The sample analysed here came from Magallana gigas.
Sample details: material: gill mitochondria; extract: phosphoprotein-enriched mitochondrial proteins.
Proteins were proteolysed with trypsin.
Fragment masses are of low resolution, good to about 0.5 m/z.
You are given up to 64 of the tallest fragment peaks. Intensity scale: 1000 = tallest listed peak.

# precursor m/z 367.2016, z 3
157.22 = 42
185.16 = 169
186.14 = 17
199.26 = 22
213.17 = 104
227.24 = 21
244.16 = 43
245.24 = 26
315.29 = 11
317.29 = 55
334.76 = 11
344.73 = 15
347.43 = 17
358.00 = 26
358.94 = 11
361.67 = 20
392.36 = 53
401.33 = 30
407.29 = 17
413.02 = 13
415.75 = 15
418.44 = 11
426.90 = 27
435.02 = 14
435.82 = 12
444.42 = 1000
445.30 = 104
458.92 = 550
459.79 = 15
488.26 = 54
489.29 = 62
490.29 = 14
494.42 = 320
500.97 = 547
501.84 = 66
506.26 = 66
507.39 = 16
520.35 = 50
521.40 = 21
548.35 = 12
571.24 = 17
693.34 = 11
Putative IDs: {"VLGHFNDIGK": "99%"}
Chemical formula: C50H78N14O14
Share of listed intensity explained: 52%
Cleavages seen: 3 of 9
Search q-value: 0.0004
Assignments: 317.29 = y3 +IGK | 444.42 = y8²⁺ | 500.97 = y9²⁺ +L | 213.17 = b2 +VL | 392.36 = b7²⁺ | 185.16 = a2